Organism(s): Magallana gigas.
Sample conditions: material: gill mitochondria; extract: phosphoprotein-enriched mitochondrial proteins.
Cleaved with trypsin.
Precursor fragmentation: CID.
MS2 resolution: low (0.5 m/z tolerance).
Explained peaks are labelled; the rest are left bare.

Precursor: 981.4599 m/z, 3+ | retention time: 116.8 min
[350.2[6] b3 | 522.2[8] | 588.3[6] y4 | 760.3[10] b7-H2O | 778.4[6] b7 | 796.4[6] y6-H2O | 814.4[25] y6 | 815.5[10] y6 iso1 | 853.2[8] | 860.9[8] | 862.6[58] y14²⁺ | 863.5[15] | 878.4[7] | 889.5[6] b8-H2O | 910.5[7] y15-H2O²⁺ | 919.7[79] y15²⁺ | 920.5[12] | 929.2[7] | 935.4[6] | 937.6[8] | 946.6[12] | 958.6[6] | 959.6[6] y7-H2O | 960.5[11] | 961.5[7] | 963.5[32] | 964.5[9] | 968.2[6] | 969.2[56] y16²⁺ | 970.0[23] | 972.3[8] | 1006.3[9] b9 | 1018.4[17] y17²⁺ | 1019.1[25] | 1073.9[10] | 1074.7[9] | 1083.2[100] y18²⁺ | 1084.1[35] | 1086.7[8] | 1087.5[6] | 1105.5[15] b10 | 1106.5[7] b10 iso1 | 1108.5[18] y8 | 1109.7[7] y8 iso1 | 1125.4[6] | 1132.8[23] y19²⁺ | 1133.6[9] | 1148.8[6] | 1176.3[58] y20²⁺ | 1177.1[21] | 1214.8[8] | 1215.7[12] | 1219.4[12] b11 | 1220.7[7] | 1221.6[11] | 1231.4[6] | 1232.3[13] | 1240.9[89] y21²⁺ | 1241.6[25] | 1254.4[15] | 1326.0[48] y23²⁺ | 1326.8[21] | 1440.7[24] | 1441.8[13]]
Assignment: YEGIESVEVVNPC(+71.04)GTSVMYPELHYR
How sure: likely, 65%
Close rivals: other, long shot, 35%
Measured neutral mass: 2941.358 Da